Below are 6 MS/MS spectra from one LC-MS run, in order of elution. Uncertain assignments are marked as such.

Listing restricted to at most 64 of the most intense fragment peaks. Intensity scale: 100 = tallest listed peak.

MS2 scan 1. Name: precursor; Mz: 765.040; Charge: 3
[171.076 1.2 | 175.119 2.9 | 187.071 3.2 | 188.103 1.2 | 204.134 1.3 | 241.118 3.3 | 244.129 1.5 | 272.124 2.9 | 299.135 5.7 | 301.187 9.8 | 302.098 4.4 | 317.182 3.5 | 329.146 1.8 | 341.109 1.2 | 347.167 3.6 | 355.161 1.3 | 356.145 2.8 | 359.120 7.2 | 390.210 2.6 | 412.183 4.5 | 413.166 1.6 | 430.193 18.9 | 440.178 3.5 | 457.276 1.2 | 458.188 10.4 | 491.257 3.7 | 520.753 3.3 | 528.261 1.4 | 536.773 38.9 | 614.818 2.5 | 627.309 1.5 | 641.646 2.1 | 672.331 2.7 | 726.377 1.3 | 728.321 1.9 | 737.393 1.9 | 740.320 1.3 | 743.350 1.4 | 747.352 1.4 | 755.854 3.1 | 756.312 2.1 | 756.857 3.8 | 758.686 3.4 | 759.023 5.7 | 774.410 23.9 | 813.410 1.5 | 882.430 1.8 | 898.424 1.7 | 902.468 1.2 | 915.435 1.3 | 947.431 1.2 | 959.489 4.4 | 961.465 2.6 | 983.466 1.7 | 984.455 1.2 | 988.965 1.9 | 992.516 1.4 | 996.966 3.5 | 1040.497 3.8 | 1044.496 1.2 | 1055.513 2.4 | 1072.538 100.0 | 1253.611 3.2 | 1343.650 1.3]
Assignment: GGLGSP(+15.99)GPKGDKGEP(+15.99)GGP(+15.99)GADGVPGK
Confidence: 35%
Measured neutral mass: 2292.098 Da
Peak annotations:
[171.076 1.2 = unknown | 175.119 2.9 = unknown | 187.071 3.2 = unknown | 188.103 1.2 = unknown | 204.134 1.3 = y2+ | 241.118 3.3 = unknown | 244.129 1.5 = unknown | 272.124 2.9 = unknown | 299.135 5.7 = unknown | 301.187 9.8 = y3+ | 302.098 4.4 = unknown | 317.182 3.5 = unknown | 329.146 1.8 = unknown | 341.109 1.2 = unknown | 347.167 3.6 = unknown | 355.161 1.3 = unknown | 356.145 2.8 = unknown | 359.120 7.2 = unknown | 390.210 2.6 = unknown | 412.183 4.5 = unknown | 413.166 1.6 = unknown | 430.193 18.9 = unknown | 440.178 3.5 = unknown | 457.276 1.2 = y5+ | 458.188 10.4 = unknown | 491.257 3.7 = unknown | 520.753 3.3 = y12++ | 528.261 1.4 = unknown | 536.773 38.9 = unknown | 614.818 2.5 = unknown | 627.309 1.5 = b14++ | 641.646 2.1 = unknown | 672.331 2.7 = unknown | 726.377 1.3 = unknown | 728.321 1.9 = unknown | 737.393 1.9 = unknown | 740.320 1.3 = unknown | 743.350 1.4 = unknown | 747.352 1.4 = unknown | 755.854 3.1 = unknown | 756.312 2.1 = unknown | 756.857 3.8 = unknown | 758.686 3.4 = unknown | 759.023 5.7 = unknown | 774.410 23.9 = unknown | 813.410 1.5 = y9+ | 882.430 1.8 = unknown | 898.424 1.7 = unknown | 902.468 1.2 = unknown | 915.435 1.3 = unknown | 947.431 1.2 = b22++ | 959.489 4.4 = unknown | 961.465 2.6 = y21++ | 983.466 1.7 = unknown | 984.455 1.2 = unknown | 988.965 1.9 = unknown | 992.516 1.4 = unknown | 996.966 3.5 = b23++ | 1040.497 3.8 = y12+ | 1044.496 1.2 = unknown | 1055.513 2.4 = unknown | 1072.538 100.0 = unknown | 1253.611 3.2 = b14+ | 1343.650 1.3 = unknown]

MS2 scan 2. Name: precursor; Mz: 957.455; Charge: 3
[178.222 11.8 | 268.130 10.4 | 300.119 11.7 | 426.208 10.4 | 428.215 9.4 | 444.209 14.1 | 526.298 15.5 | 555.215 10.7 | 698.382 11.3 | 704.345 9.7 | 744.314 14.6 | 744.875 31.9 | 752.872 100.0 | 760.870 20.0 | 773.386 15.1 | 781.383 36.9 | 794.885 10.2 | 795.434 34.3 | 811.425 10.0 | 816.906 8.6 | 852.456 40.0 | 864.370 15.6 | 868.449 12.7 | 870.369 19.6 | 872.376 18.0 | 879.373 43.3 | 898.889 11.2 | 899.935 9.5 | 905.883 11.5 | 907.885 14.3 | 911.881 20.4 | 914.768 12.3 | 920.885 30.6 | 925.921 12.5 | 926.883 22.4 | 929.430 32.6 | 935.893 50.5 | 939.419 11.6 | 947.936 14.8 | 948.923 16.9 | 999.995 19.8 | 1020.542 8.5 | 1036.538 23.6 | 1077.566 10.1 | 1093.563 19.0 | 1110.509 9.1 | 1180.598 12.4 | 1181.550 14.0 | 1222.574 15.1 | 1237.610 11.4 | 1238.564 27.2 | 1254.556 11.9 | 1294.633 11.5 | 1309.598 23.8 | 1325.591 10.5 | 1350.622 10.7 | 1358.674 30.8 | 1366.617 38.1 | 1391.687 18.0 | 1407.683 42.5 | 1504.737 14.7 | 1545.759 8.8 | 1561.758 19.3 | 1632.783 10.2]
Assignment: GAP(+15.99)GEKGEGGP(+15.99)P(+15.99)GVAGPP(+15.99)GGSGP(+15.99)AGPP(+15.99)GPQGVK
Confidence: 25%
Other possibilities: GAP(+15.99)GEKGEGGP(+15.99)P(+15.99)GVAGPP(+15.99)GGSGPAGP(+15.99)P(+15.99)GPQGVK (5%)
The doubt is over which residue is modified.
Measured neutral mass: 2869.343 Da
Peak annotations under the best match:
[178.222 11.8 = unknown | 268.130 10.4 = internal GPP(+15.99) | 300.119 11.7 = internal P(+15.99)GE | 426.208 10.4 = unknown | 428.215 9.4 = internal P(+15.99)GEK | 444.209 14.1 = internal EKGE | 526.298 15.5 = unknown | 555.215 10.7 = unknown | 698.382 11.3 = y7+ | 704.345 9.7 = y16++ | 744.314 14.6 = unknown | 744.875 31.9 = unknown | 752.872 100.0 = y17++ | 760.870 20.0 = unknown | 773.386 15.1 = unknown | 781.383 36.9 = y18++ | 794.885 10.2 = unknown | 795.434 34.3 = y8+ | 811.425 10.0 = unknown | 816.906 8.6 = y19++ | 852.456 40.0 = y9+ | 864.370 15.6 = unknown | 868.449 12.7 = unknown | 870.369 19.6 = unknown | 872.376 18.0 = unknown | 879.373 43.3 = unknown | 898.889 11.2 = unknown | 899.935 9.5 = unknown | 905.883 11.5 = unknown | 907.885 14.3 = unknown | 911.881 20.4 = unknown | 914.768 12.3 = y31+++ | 920.885 30.6 = unknown | 925.921 12.5 = unknown | 926.883 22.4 = unknown | 929.430 32.6 = unknown | 935.893 50.5 = unknown | 939.419 11.6 = unknown | 947.936 14.8 = unknown | 948.923 16.9 = unknown | 999.995 19.8 = unknown | 1020.542 8.5 = unknown | 1036.538 23.6 = y11+ | 1077.566 10.1 = unknown | 1093.563 19.0 = y12+ | 1110.509 9.1 = unknown | 1180.598 12.4 = y13+ | 1181.550 14.0 = unknown | 1222.574 15.1 = unknown | 1237.610 11.4 = y14+ | 1238.564 27.2 = b14+ | 1254.556 11.9 = unknown | 1294.633 11.5 = y15+ | 1309.598 23.8 = b15+ | 1325.591 10.5 = unknown | 1350.622 10.7 = unknown | 1358.674 30.8 = unknown | 1366.617 38.1 = b16+ | 1391.687 18.0 = unknown | 1407.683 42.5 = y16+ | 1504.737 14.7 = y17+ | 1545.759 8.8 = unknown | 1561.758 19.3 = y18+ | 1632.783 10.2 = y19+]

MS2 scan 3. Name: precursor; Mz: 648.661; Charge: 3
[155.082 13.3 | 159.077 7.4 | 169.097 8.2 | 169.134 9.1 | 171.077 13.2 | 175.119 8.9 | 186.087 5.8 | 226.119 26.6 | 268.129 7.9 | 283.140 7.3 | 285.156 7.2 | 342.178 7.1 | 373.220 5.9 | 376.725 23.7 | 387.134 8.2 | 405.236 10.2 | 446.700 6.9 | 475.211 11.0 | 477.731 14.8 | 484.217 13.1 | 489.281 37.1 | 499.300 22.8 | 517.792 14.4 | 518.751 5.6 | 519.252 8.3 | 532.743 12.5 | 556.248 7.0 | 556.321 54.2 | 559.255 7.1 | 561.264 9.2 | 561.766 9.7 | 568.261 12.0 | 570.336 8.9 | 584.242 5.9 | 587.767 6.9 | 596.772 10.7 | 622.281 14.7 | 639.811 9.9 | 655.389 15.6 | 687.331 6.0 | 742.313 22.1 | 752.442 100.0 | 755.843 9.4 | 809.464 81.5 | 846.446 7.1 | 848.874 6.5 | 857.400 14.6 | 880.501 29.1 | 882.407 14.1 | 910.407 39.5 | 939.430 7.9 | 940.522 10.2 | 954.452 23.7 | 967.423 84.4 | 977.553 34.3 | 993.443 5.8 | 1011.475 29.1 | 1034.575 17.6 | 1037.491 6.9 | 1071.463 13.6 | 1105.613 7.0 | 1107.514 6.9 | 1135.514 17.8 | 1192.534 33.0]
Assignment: S(-18.01)GDRGETGPAGPAGPVGPVGAR
Confidence: 60%
Other possibilities: SGD(-18.01)RGETGPAGPAGPVGPVGAR (10%); SGDRGE(-18.01)TGPAGPAGPVGPVGAR (10%); SGDRGET(-18.01)GPAGPAGPVGPVGAR (5%)
The doubt is over which residue is modified.
Measured neutral mass: 1942.961 Da
Peak annotations under the best match:
[155.082 13.3 = internal GP | 159.077 7.4 = internal TG | 169.097 8.2 = internal PA | 169.134 9.1 = unknown | 171.077 13.2 = unknown | 175.119 8.9 = y1+ | 186.087 5.8 = unknown | 226.119 26.6 = internal GPA | 268.129 7.9 = unknown | 283.140 7.3 = internal GPAG | 285.156 7.2 = unknown | 342.178 7.1 = unknown | 373.220 5.9 = unknown | 376.725 23.7 = y8++ | 387.134 8.2 = unknown | 405.236 10.2 = y9++ | 446.700 6.9 = b10-H2O++ | 475.211 11.0 = b11-H2O++ | 477.731 14.8 = unknown | 484.217 13.1 = b11++ | 489.281 37.1 = y11++ | 499.300 22.8 = y5+ | 517.792 14.4 = y12++ | 518.751 5.6 = unknown | 519.252 8.3 = unknown | 532.743 12.5 = b12++ | 556.248 7.0 = a6+ | 556.321 54.2 = y6+ | 559.255 7.1 = b13-H2O++ | 561.264 9.2 = unknown | 561.766 9.7 = unknown | 568.261 12.0 = b13++ | 570.336 8.9 = unknown | 584.242 5.9 = b6+ | 587.767 6.9 = b14-H2O++ | 596.772 10.7 = b14++ | 622.281 14.7 = unknown | 639.811 9.9 = unknown | 655.389 15.6 = y7+ | 687.331 6.0 = unknown | 742.313 22.1 = b8+ | 752.442 100.0 = y8+ | 755.843 9.4 = unknown | 809.464 81.5 = y9+ | 846.446 7.1 = unknown | 848.874 6.5 = unknown | 857.400 14.6 = unknown | 880.501 29.1 = y10+ | 882.407 14.1 = a10+ | 910.407 39.5 = b10+ | 939.430 7.9 = a11+ | 940.522 10.2 = unknown | 954.452 23.7 = unknown | 967.423 84.4 = b11+ | 977.553 34.3 = y11+ | 993.443 5.8 = unknown | 1011.475 29.1 = unknown | 1034.575 17.6 = y12+ | 1037.491 6.9 = unknown | 1071.463 13.6 = unknown | 1105.613 7.0 = y13+ | 1107.514 6.9 = a13+ | 1135.514 17.8 = b13+ | 1192.534 33.0 = b14+]

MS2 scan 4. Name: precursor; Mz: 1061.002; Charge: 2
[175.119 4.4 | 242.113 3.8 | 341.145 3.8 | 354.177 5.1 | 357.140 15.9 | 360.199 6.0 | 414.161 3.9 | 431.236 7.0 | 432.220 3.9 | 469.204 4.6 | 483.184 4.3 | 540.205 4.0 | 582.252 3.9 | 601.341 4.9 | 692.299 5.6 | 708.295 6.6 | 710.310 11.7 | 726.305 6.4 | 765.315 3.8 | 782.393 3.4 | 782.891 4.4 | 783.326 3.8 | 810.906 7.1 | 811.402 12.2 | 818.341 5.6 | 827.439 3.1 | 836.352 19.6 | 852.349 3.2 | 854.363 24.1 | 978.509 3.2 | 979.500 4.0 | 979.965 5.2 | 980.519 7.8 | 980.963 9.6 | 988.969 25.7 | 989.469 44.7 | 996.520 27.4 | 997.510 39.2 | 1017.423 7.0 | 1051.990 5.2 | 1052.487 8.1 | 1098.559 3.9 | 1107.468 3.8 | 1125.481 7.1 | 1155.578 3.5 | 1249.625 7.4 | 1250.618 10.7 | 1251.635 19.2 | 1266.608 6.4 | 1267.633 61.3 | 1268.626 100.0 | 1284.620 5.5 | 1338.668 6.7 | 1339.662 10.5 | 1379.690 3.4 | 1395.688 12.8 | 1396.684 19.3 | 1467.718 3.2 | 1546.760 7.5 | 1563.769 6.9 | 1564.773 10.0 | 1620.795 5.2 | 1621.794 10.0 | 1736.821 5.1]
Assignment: GSP(+15.99)GADGPAGAP(+15.99)GTP(+15.99)GPQGIAGQR
Confidence: 35%
Measured neutral mass: 2119.989 Da
Peak annotations:
[175.119 4.4 = y1+ | 242.113 3.8 = internal P(+15.99)GA | 341.145 3.8 = internal ADGP | 354.177 5.1 = unknown | 357.140 15.9 = internal P(+15.99)GAD | 360.199 6.0 = y3+ | 414.161 3.9 = internal P(+15.99)GADG | 431.236 7.0 = y4+ | 432.220 3.9 = unknown | 469.204 4.6 = unknown | 483.184 4.3 = b6-H2O+ | 540.205 4.0 = b7-H2O+ | 582.252 3.9 = unknown | 601.341 4.9 = y6+ | 692.299 5.6 = unknown | 708.295 6.6 = b9-H2O+ | 710.310 11.7 = unknown | 726.305 6.4 = b9+ | 765.315 3.8 = b10-H2O+ | 782.393 3.4 = y17++ | 782.891 4.4 = y17++ isotope | 783.326 3.8 = b10+ | 810.906 7.1 = y18++ | 811.402 12.2 = y18++ isotope | 818.341 5.6 = unknown | 827.439 3.1 = unknown | 836.352 19.6 = b11-H2O+ | 852.349 3.2 = unknown | 854.363 24.1 = b11+ | 978.509 3.2 = unknown | 979.500 4.0 = y10-NH3+ | 979.965 5.2 = y22-H2O++ | 980.519 7.8 = unknown | 980.963 9.6 = unknown | 988.969 25.7 = y22++ | 989.469 44.7 = y22++ isotope | 996.520 27.4 = y10+ | 997.510 39.2 = unknown | 1017.423 7.0 = unknown | 1051.990 5.2 = prec-H2O++ | 1052.487 8.1 = prec-NH3++ | 1098.559 3.9 = unknown | 1107.468 3.8 = b14-H2O+ | 1125.481 7.1 = b14+ | 1155.578 3.5 = unknown | 1249.625 7.4 = y13-H2O+ | 1250.618 10.7 = y13-NH3+ | 1251.635 19.2 = unknown | 1266.608 6.4 = unknown | 1267.633 61.3 = y13+ | 1268.626 100.0 = unknown | 1284.620 5.5 = unknown | 1338.668 6.7 = y14+ | 1339.662 10.5 = y14+ isotope | 1379.690 3.4 = unknown | 1395.688 12.8 = y15+ | 1396.684 19.3 = y15+ isotope | 1467.718 3.2 = unknown | 1546.760 7.5 = y17-NH3+ | 1563.769 6.9 = y17+ | 1564.773 10.0 = y17+ isotope | 1620.795 5.2 = y18+ | 1621.794 10.0 = y18+ isotope | 1736.821 5.1 = unknown]

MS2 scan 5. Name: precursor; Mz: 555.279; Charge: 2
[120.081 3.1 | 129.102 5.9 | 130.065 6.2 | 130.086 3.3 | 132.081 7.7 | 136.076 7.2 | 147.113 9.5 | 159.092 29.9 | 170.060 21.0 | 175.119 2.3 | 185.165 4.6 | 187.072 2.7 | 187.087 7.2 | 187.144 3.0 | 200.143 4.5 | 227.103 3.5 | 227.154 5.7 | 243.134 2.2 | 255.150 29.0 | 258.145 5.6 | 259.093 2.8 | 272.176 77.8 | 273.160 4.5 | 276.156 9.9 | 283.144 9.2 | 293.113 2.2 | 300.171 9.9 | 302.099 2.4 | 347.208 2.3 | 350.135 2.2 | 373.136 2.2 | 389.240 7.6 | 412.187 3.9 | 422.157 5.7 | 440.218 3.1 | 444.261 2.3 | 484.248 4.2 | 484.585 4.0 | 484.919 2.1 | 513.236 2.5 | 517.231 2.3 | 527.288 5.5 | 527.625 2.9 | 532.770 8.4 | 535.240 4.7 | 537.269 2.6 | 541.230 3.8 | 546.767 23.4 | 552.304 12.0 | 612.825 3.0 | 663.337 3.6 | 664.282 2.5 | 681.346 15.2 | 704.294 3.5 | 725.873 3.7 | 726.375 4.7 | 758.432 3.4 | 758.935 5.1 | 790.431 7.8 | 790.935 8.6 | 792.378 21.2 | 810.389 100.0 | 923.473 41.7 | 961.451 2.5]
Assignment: WIQ(+0.98)EYLEK
Confidence: 99%
Theoretical neutral mass: 1108.5441 Da
Measured neutral mass: 1108.543 Da
Peak annotations:
[120.081 3.1 = unknown | 129.102 5.9 = y1-H2O+ | 130.065 6.2 = unknown | 130.086 3.3 = y1-NH3+ | 132.081 7.7 = unknown | 136.076 7.2 = imm Y | 147.113 9.5 = y1+ | 159.092 29.9 = imm W | 170.060 21.0 = unknown | 175.119 2.3 = unknown | 185.165 4.6 = unknown | 187.072 2.7 = unknown | 187.087 7.2 = unknown | 187.144 3.0 = unknown | 200.143 4.5 = unknown | 227.103 3.5 = unknown | 227.154 5.7 = unknown | 243.134 2.2 = internal IQ(+0.98) | 255.150 29.0 = unknown | 258.145 5.6 = y2-H2O+ | 259.093 2.8 = internal Q(+0.98)E | 272.176 77.8 = a2+ | 273.160 4.5 = unknown | 276.156 9.9 = y2+ | 283.144 9.2 = unknown | 293.113 2.2 = internal EY | 300.171 9.9 = b2+ | 302.099 2.4 = unknown | 347.208 2.3 = unknown | 350.135 2.2 = unknown | 373.136 2.2 = unknown | 389.240 7.6 = y3+ | 412.187 3.9 = b3-NH3+ | 422.157 5.7 = internal Q(+0.98)EY | 440.218 3.1 = unknown | 444.261 2.3 = unknown | 484.248 4.2 = unknown | 484.585 4.0 = unknown | 484.919 2.1 = unknown | 513.236 2.5 = unknown | 517.231 2.3 = unknown | 527.288 5.5 = unknown | 527.625 2.9 = unknown | 532.770 8.4 = unknown | 535.240 4.7 = internal IQ(+0.98)EY | 537.269 2.6 = unknown | 541.230 3.8 = b4-NH3+ | 546.767 23.4 = prec-NH3++ | 552.304 12.0 = y4+ | 612.825 3.0 = unknown | 663.337 3.6 = y5-H2O+ | 664.282 2.5 = unknown | 681.346 15.2 = y5+ | 704.294 3.5 = b5-NH3+ | 725.873 3.7 = unknown | 726.375 4.7 = unknown | 758.432 3.4 = unknown | 758.935 5.1 = unknown | 790.431 7.8 = unknown | 790.935 8.6 = unknown | 792.378 21.2 = y6-H2O+ | 810.389 100.0 = y6+ | 923.473 41.7 = y7+ | 961.451 2.5 = unknown]

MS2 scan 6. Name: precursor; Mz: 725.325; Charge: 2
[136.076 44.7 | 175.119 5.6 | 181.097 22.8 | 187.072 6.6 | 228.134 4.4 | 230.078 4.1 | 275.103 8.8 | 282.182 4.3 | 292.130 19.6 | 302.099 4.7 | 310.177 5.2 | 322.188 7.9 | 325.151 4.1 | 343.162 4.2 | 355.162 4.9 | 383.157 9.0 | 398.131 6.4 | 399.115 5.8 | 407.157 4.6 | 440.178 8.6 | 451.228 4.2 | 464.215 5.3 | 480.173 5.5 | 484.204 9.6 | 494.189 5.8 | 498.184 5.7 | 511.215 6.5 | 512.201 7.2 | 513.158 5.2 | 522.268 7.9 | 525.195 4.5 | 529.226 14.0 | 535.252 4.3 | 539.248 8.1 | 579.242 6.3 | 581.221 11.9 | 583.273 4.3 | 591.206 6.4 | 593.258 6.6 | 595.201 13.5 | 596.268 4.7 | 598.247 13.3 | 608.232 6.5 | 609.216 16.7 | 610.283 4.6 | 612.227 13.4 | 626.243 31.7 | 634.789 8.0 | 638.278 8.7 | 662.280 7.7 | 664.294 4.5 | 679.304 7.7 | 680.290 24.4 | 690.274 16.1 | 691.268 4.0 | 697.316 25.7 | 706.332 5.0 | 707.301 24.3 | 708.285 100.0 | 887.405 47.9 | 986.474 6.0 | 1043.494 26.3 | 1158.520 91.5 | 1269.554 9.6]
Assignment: YQDGVYW(+15.99)AEFR
Confidence: 75%
Measured neutral mass: 1448.635 Da
Peak annotations:
[136.076 44.7 = imm Y | 175.119 5.6 = y1+ | 181.097 22.8 = unknown | 187.072 6.6 = unknown | 228.134 4.4 = unknown | 230.078 4.1 = unknown | 275.103 8.8 = b2-NH3+ | 282.182 4.3 = unknown | 292.130 19.6 = b2+ | 302.099 4.7 = unknown | 310.177 5.2 = unknown | 322.188 7.9 = y2+ | 325.151 4.1 = unknown | 343.162 4.2 = unknown | 355.162 4.9 = unknown | 383.157 9.0 = unknown | 398.131 6.4 = unknown | 399.115 5.8 = unknown | 407.157 4.6 = b3+ | 440.178 8.6 = unknown | 451.228 4.2 = y3+ | 464.215 5.3 = unknown | 480.173 5.5 = unknown | 484.204 9.6 = unknown | 494.189 5.8 = unknown | 498.184 5.7 = unknown | 511.215 6.5 = unknown | 512.201 7.2 = unknown | 513.158 5.2 = unknown | 522.268 7.9 = y4+ | 525.195 4.5 = unknown | 529.226 14.0 = unknown | 535.252 4.3 = unknown | 539.248 8.1 = unknown | 579.242 6.3 = unknown | 581.221 11.9 = unknown | 583.273 4.3 = unknown | 591.206 6.4 = unknown | 593.258 6.6 = unknown | 595.201 13.5 = unknown | 596.268 4.7 = unknown | 598.247 13.3 = unknown | 608.232 6.5 = unknown | 609.216 16.7 = unknown | 610.283 4.6 = unknown | 612.227 13.4 = unknown | 626.243 31.7 = unknown | 634.789 8.0 = y10-H2O++ | 638.278 8.7 = unknown | 662.280 7.7 = unknown | 664.294 4.5 = unknown | 679.304 7.7 = unknown | 680.290 24.4 = unknown | 690.274 16.1 = unknown | 691.268 4.0 = unknown | 697.316 25.7 = unknown | 706.332 5.0 = y5-H2O+ | 707.301 24.3 = unknown | 708.285 100.0 = unknown | 887.405 47.9 = y6+ | 986.474 6.0 = y7+ | 1043.494 26.3 = y8+ | 1158.520 91.5 = y9+ | 1269.554 9.6 = y10-NH3+]

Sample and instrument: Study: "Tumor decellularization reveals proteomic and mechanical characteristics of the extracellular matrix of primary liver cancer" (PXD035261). Taxonomy: Homo sapiens. Enzymatic digestion was performed using trypsin. Instrument = Orbitrap Fusion Lumos; fragmentation = HCD.